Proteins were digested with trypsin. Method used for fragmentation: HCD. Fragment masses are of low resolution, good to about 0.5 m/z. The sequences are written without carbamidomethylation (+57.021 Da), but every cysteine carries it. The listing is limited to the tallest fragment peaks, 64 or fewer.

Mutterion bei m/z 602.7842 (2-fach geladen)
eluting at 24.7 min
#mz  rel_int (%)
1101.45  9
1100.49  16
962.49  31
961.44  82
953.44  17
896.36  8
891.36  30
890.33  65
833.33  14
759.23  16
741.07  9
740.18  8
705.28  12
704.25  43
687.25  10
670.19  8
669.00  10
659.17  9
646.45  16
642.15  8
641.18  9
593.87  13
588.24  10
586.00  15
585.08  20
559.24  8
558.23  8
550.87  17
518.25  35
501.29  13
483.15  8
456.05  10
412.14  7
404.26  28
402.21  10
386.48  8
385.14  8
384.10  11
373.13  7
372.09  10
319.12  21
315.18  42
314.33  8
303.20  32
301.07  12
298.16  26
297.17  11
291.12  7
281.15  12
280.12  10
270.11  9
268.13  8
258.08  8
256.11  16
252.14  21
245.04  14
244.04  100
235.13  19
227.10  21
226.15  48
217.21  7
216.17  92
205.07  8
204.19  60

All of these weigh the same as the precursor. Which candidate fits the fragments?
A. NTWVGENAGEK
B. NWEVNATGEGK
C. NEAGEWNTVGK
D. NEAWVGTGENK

Candidate C: NEAGEWNTVGK. b and y ions matched: 8 for A, 3 for B, 13 for C and 7 for D.

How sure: firm, 99%
Peak labels: 204.19 y2 | 216.17 a2 | 244.04 b2 | 297.17 b3-H2O | 298.16 b3-NH3 | 303.20 y3 | 315.18 b3 | 372.09 b4 | 404.26 y4 | 483.15 b5-H2O | 501.29 b5 or y5-NH3 | 518.25 y5 | 593.87 parent-H2O²⁺ | 687.25 b6 | 704.25 y6 | 705.28 y6+i | 833.33 y7 | 890.33 y8 | 891.36 y8+i | 961.44 y9 | 962.49 y9+i